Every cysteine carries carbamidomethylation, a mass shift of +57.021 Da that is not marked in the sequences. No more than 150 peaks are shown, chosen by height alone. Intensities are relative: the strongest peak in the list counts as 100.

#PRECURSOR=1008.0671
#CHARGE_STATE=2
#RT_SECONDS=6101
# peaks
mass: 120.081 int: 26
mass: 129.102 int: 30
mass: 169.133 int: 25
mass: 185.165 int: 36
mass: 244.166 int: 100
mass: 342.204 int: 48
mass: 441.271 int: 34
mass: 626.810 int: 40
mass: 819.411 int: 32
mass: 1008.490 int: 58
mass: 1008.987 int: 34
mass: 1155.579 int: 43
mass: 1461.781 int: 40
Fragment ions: 120.081 immonium F, 129.102 y1-H2O, 185.165 a2, 244.166 y2, 342.204 b3, 441.271 b4, 1461.781 y14
Top candidate: IVEVLMINSTSGPGLLFPK [60%]
Neutral mass: 2014.120 Da

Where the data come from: The biological material was derived from Solanum lycopersicum. Conditions of this sample: strain: Micro-Tom; material: stamens from 10 mm floral buds. Protein digestion was performed with trypsin. MS/MS acquired on Q Exactive.